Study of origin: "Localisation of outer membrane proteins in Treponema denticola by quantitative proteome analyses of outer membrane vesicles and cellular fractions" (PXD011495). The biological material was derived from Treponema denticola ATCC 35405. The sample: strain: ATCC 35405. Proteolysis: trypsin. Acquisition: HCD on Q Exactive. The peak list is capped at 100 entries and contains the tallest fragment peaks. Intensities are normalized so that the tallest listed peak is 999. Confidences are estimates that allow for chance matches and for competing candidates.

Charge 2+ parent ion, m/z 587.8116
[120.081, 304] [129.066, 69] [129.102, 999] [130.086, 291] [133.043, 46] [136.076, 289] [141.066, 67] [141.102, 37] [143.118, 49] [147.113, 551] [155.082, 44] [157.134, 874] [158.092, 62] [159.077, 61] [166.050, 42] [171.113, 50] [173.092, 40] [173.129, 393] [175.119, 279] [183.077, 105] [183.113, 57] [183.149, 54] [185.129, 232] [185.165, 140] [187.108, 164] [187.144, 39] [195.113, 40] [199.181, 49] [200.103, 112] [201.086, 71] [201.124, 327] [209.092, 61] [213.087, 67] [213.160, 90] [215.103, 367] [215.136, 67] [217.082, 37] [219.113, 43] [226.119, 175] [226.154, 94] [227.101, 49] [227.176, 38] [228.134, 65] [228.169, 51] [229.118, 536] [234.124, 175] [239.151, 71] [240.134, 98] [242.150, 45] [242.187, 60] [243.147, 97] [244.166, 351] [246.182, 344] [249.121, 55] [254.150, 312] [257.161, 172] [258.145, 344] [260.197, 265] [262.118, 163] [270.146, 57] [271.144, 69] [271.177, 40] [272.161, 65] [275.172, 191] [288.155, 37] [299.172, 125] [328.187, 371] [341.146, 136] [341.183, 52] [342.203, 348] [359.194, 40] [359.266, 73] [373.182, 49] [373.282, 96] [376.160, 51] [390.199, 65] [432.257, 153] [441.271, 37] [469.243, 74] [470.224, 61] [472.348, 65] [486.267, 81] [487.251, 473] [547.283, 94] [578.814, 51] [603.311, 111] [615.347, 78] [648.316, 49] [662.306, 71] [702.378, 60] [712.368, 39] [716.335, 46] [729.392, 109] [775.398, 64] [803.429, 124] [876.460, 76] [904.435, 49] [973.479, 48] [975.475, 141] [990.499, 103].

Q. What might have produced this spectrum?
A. AINFNKPDQK, 0.90

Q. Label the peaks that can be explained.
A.
m/z 120.081: F immonium
m/z 129.102: y1-H2O
m/z 130.086: y1-NH3
m/z 147.113: y1
m/z 157.134: a2
m/z 185.129: b2
m/z 257.161: y2-H2O
m/z 258.145: y2-NH3
m/z 271.177: a3
m/z 275.172: y2
m/z 299.172: b3
m/z 341.146: internal-PDQ
m/z 341.183: internal-KPD
m/z 376.160: internal-NFN
m/z 390.199: y3
m/z 469.243: y4-H2O
m/z 470.224: y4-NH3
m/z 487.251: y4
m/z 578.814: precursor-H2O²⁺
m/z 615.347: y5
m/z 712.368: y6-NH3
m/z 729.392: y6
m/z 876.460: y7
m/z 973.479: y8-NH3
m/z 990.499: y8

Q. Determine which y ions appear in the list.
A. y1, y2, y3, y4, y5, y6, y7 and y8.